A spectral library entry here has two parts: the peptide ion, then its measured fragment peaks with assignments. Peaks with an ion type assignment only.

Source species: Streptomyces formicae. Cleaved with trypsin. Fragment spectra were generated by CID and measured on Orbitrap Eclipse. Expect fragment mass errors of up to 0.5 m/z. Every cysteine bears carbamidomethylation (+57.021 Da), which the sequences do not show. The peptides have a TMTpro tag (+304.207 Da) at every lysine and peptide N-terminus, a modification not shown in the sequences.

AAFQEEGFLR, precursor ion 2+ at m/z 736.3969
376.3, 27% [b1]
447.2, 18% [b2]
492.3, 74% [y4]
594.4, 21% [b3]
621.3, 60% [y5]
694.4, 92% [a4]
722.5, 27% [b4]
727.4, 43% [parent-H2O 2+]
851.5, 51% [b5]
980.6, 100% [b6]
1025.6, 36% [y8]
1037.5, 17% [b7]
1096.5, 59% [y9]
1184.6, 31% [b8]
1297.7, 38% [b9]
Chance of being right: 0.99

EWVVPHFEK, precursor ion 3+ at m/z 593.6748
432.7, 8% [y4 2+]
451.3, 11% [y1]
472.2, 8% [y5-H2O 2+]
481.3, 100% [y5 2+]
526.7, 31% [b6 2+]
530.8, 7% [y6 2+]
580.4, 26% [y2 or y7 2+]
620.3, 4% [b2]
673.4, 5% [y8 2+]
719.5, 23% [b3]
720.4, 8% [b3 M+1]
727.4, 47% [y3]
728.5, 7% [y3 M+1]
818.5, 89% [b4]
819.4, 28% [b4 M+1]
864.3, 6% [y4]
961.5, 15% [y5]
962.5, 4% [y5 M+1]
Chance of being right: 0.99

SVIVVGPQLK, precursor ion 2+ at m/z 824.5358
392.3, 11% [b1]
451.3, 26% [y1]
491.4, 20% [b2]
564.4, 12% [y2]
576.3, 7% [a3]
604.4, 50% [b3]
703.5, 71% [b4]
704.5, 5% [b4 M+1]
789.6, 47% [y4]
802.5, 91% [b5]
803.5, 10% [b5 M+1]
815.4, 11% [parent-H2O 2+]
846.5, 100% [y5]
847.6, 10% [y5 M+1]
859.6, 34% [b6]
860.7, 4% [b6 M+1]
945.6, 56% [y6]
1044.6, 57% [y7]
1045.6, 5% [y7 M+1]
1084.6, 9% [b8]
1157.8, 22% [y8]
1158.7, 3% [y8 M+1]
1197.7, 19% [b9]
1256.8, 9% [y9]
Chance of being right: 0.99